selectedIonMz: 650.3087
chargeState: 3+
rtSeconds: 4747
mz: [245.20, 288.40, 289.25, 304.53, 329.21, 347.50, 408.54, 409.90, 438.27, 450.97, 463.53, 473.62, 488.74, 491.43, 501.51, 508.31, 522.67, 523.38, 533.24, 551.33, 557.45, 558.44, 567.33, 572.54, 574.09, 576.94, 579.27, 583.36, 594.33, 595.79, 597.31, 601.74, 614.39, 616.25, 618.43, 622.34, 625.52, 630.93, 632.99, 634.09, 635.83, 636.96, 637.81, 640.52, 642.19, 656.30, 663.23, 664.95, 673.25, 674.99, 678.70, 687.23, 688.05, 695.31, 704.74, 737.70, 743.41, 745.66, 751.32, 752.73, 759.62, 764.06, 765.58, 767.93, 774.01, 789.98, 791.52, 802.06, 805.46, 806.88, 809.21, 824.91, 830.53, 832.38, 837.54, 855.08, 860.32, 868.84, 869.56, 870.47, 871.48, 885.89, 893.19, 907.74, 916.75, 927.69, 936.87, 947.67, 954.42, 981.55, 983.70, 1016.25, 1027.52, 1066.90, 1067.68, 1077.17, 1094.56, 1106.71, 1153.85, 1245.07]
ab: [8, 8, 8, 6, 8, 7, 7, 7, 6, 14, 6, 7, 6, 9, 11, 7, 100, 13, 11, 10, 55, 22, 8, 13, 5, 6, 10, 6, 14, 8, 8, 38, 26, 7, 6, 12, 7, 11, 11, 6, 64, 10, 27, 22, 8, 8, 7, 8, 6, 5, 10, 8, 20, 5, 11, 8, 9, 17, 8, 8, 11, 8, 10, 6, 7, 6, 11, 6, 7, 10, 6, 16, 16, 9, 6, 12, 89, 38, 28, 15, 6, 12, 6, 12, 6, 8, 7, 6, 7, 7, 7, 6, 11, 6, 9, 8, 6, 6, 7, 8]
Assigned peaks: 289.25 y5(2+); 791.52 y7 +TL; 567.33 y10(2+) +MPN; 824.91 y15(2+); 860.32 y16(2+) +A; 522.67 b10(2+); 802.06 b15(2+); 837.54 b16(2+) +A; 329.21 y3-H2O
Candidate: QTAIASEDMPNTLTEAEK, 0.30 / something unlisted, 0.70
Precursor neutral mass: 1947.904 Da

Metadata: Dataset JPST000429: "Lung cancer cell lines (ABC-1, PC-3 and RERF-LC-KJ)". Organism(s): Homo sapiens. The sample: strain: PC-3; material: cells; health: lung adenocarcinoma. Digestion was done with trypsin. Fragmentation by CID; spectra measured on LTQ Orbitrap. Fragment masses are of low resolution, good to about 0.5 m/z.